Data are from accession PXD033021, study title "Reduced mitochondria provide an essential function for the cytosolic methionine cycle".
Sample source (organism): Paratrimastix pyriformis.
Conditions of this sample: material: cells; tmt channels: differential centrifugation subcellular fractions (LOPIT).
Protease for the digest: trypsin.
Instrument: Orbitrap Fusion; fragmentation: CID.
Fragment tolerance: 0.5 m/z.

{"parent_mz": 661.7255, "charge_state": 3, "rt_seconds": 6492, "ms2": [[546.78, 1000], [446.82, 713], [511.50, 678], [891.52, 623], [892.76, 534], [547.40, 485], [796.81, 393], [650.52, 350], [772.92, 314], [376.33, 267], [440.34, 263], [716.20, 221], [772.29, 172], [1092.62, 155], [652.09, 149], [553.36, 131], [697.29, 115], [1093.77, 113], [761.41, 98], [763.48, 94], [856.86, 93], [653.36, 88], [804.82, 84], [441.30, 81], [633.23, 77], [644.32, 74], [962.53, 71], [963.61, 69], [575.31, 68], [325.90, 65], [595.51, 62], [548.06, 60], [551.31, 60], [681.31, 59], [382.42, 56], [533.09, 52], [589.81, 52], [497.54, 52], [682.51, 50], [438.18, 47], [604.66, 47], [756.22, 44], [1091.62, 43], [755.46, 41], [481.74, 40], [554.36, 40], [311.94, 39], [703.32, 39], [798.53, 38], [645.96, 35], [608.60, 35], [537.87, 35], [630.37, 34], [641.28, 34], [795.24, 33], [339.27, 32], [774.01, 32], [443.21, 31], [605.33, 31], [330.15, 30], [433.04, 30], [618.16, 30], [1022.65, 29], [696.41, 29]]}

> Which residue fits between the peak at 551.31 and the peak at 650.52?
The gap equals 99.21 and corresponds to valine (V), which has a residue mass of 99.07.

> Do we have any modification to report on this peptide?
Yes, the following: a TMT 6/10/11-plex tag on the N-terminus.

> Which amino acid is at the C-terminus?
Arginine (R)

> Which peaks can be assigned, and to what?
440.34  y4
553.36  y5 +L
891.52  y8 +PLQ
962.53  y9 +A
481.74  y9++
1091.62  y10 +E
438.18  b2 +(tmt)-AH
551.31  b3 +I
650.52  b4 +V
763.48  b5 +L
511.50  b7++ +EE
1092.62  b8 +A
595.51  b9++ +P
652.09  b10++ +L
716.20  b11++ +Q
772.92  b12++ +L
856.86  b14++ +PA
546.78  b8++ or y10++
441.30  y4 13C
554.36  y5 13C
1093.77  b8 13C

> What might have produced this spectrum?
(tmt)-AHIVLEEAPLQLPAPR
Conf.: firm, 99%

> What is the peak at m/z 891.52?
Peak at m/z 891.52, assigned y8: the last 8 residues (PLQLPAPR), charge 1+.

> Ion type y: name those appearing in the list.
y4, y5, y8, y9 and y10.

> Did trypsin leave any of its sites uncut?
No missed sites.

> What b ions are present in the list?
b2, b3, b4, b5, b7, b8, b9, b10, b11, b12 and b14.